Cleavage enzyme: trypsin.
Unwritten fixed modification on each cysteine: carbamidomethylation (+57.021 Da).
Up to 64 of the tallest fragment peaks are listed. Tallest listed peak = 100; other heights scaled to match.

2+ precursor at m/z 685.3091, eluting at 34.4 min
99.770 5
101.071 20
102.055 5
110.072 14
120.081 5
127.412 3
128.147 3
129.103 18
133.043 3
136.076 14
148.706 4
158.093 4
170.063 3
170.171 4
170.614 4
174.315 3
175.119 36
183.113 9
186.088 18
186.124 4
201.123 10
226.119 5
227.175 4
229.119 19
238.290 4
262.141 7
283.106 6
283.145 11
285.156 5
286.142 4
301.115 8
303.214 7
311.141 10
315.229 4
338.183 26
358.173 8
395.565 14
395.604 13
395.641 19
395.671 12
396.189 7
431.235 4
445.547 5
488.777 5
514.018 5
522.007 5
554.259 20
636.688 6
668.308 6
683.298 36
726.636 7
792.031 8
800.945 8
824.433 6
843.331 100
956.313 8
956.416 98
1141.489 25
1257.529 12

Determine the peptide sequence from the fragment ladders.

The neutral mass of the precursor (m/z 685.3091, 2+) is 1368.604 Da.

From the C-terminus, the y series, with water plus one proton (19.018) as its origin:
y1 175.119: +156.101 = R
y2 338.183: +163.064 = Y
y4 554.259: +216.076 = a gap that fits D + T, or E + S (order open)
y5 683.298: +129.039 = E
y6 843.331: +160.033 = C(+57.02)
y7 956.416: +113.085 = L/I
y9 1141.489: +185.073 = a gap that fits A + N, or G + Q (order open)
Mass difference, last y ion to MH+: 228.12 = a gap that fits D + L/I, or E + V (order open)

We read the b series from the N-terminus, starting from a proton (1.007):
b2 229.119: +228.112 = a gap that fits D + L/I, or E + V, or M + P (order open)
b3 286.142: +57.023 = G

Given the precursor mass, the b ion at 286.142 and the y ion at 956.416 break bonds that are 128.06 apart: Q

These singly charged ions give only part of the sequence: {228.112}GQLCE{216.076}YR. Each L may be isoleucine.

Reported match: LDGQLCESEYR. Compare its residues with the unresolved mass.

LD accounts for the 228.112 gap (calc. 228.111).
SE accounts for the 216.076 gap (calc. 216.075).
Its calculated mass is 1368.598 Da, and the precursor gives 1368.604.

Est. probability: 99%
Interpreted peaks: y6 = 843.331 | y7 = 956.416 | y1 = 175.119 | y5 = 683.298 | y2 = 338.183 | y9 = 1141.489 | Imm-Q = 101.071 | y4 = 554.259 | b2 = 229.119 | GQ internal = 186.088 | Imm-Y = 136.076 | a2 = 201.123 | DGQ internal = 301.115 | b4-18 = 396.189 | Imm-E = 102.055 | b3 = 286.142 | y1-17 = 158.093 | Imm-C(cam) = 133.043